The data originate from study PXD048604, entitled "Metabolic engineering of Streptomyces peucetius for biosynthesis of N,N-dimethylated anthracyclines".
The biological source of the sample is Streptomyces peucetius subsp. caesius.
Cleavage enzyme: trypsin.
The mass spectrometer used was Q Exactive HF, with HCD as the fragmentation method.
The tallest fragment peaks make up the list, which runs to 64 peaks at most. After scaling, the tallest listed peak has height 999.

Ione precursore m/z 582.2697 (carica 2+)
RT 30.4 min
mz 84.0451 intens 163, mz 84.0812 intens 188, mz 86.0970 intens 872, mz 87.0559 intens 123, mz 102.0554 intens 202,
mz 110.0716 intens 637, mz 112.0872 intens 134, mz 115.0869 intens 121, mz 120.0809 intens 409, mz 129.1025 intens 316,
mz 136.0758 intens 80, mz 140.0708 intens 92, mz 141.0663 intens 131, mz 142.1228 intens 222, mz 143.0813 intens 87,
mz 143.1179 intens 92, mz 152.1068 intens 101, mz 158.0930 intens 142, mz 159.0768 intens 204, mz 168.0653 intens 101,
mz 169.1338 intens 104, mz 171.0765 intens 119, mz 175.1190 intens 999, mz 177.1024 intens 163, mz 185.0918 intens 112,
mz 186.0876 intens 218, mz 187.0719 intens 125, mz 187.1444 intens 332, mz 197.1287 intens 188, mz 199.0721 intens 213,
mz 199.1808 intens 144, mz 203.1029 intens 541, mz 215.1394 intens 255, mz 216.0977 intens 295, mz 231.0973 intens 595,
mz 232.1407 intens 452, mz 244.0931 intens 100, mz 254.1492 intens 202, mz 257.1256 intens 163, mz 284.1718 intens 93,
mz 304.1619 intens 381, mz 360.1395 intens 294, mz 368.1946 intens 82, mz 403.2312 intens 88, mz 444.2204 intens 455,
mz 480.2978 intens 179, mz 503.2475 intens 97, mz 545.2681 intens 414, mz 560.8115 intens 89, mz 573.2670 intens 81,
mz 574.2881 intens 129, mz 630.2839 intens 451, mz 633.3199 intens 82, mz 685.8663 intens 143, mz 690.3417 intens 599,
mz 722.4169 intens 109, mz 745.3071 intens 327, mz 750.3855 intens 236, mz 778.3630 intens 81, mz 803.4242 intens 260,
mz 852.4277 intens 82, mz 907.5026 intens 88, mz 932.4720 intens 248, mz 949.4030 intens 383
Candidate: LTGFDGEPDGR
Conf.: near certain, 99%
Modifications: none | Chemical formula: C49H74N14O19 | Calculated mass: 1162.5255 Da | Mass error: -0.5 ppm | Explained intensity: 40% | Cleavages seen: 7 of 10 | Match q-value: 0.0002 | Measured neutral mass: 1162.525 Da | Stretches of unproven order: L1-T2, G3-F4, P8-D9
Peak assignments:
84.0451	immonium E-H2O
86.0970	immonium L/I
102.0554	immonium E
112.0872	immonium R-NH3
120.0809	immonium F
158.0930	y(1)-NH3
175.1190	y(1)
187.1444	a(2)
197.1287	b(2)-H2O
215.1394	b(2)
232.1407	y(2)
254.1492	b(3)-H2O
444.2204	y(4)
573.2670	y(5)
630.2839	y(6)
745.3071	y(7)
949.4030	y(9)